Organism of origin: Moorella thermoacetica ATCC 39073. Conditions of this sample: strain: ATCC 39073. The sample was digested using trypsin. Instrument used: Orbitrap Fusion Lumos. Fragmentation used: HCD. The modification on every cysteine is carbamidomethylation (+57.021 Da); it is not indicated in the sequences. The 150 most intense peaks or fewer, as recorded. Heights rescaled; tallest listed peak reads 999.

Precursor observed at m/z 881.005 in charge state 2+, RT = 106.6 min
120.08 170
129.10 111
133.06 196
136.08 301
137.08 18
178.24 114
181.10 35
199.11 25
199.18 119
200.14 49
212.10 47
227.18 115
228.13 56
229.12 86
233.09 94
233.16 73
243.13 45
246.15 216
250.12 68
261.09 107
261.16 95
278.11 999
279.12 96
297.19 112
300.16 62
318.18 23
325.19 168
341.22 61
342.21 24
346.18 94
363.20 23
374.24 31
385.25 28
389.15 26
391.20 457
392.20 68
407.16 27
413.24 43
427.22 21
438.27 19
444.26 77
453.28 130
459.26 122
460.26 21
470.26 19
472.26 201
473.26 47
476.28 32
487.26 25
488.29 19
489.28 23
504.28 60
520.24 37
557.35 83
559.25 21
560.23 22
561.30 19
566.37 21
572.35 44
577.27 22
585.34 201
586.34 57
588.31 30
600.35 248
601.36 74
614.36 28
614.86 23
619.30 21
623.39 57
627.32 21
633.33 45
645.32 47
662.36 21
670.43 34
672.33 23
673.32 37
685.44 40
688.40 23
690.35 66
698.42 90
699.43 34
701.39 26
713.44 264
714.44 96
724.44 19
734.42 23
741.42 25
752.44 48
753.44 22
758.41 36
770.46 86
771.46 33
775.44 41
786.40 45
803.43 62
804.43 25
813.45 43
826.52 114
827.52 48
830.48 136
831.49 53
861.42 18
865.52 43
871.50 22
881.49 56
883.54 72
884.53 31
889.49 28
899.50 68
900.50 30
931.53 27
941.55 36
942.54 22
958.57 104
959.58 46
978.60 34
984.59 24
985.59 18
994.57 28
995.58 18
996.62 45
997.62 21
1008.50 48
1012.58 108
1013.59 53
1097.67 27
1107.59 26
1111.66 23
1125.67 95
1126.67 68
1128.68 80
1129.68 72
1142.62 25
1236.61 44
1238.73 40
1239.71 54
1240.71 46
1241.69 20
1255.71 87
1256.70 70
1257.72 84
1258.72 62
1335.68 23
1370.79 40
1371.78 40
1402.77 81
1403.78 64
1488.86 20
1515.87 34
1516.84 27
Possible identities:
- YNLLEGIKPGGIFLLN 0.99
Mods: none
Theoretical neutral mass: 1759.9873 Da
Backbone bonds with an ion: 12 of 15
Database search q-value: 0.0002
Protein's organism: Moorella thermoacetica
Measured neutral mass: 1759.995 Da
Stretches of unproven order: Y1-N2, P9-G11
Matched peaks: Imm-F at 120.08; y1+ at 133.06; Imm-Y at 136.08; Imm-Y M+1 at 137.08; int. LL-CO at 199.18; int. PGG at 212.10; int. LL at 227.18; y2-H2O+ at 228.13; y2-NH3+ at 229.12; int. IF-CO at 233.16; int. LE at 243.13; y2+ at 246.15; a2+ at 250.12; b2-NH3+ at 261.09; int. IF at 261.16; b2+ at 278.11; b2+ M+1 at 279.12; int. LEG at 300.16; int. GIF at 318.18; int. PGGI at 325.19; y3-H2O+ at 341.22; a3+ at 363.20; int. IFL at 374.24; b3+ at 391.20; b3+ M+1 at 392.20; int. LLEG at 413.24; int. NLLE at 470.26; int. PGGIF at 472.26; int. PGGIF M+1 at 473.26; a4+ at 476.28; b4-NH3+ at 487.26; y4-H2O+ at 488.29; b4+ at 504.28; int. PGGIFL at 585.34; int. PGGIFL M+1 at 586.34; b5+ at 633.33; b6-H2O+ at 672.33; b6-NH3+ at 673.32; b6+ at 690.35; a7+ at 775.44; b7-NH3+ at 786.40; b7+ at 803.43; b7+ M+1 at 804.43; y8-NH3+ at 813.45; y8+ at 830.48; y8+ M+1 at 831.49; b8+ at 931.53; y9-NH3+ at 941.55; y9-NH3+ M+1 at 942.54; y9+ at 958.57; y9+ M+1 at 959.58; y11-NH3+ at 1111.66; y11+ at 1128.68; y11+ M+1 at 1129.68; b11+ at 1142.62; y12-H2O+ at 1239.71; b12+ at 1255.71; b12+ M+1 at 1256.70; y12+ at 1257.72; y12+ M+1 at 1258.72; b13+ at 1402.77; b13+ M+1 at 1403.78; b14+ at 1515.87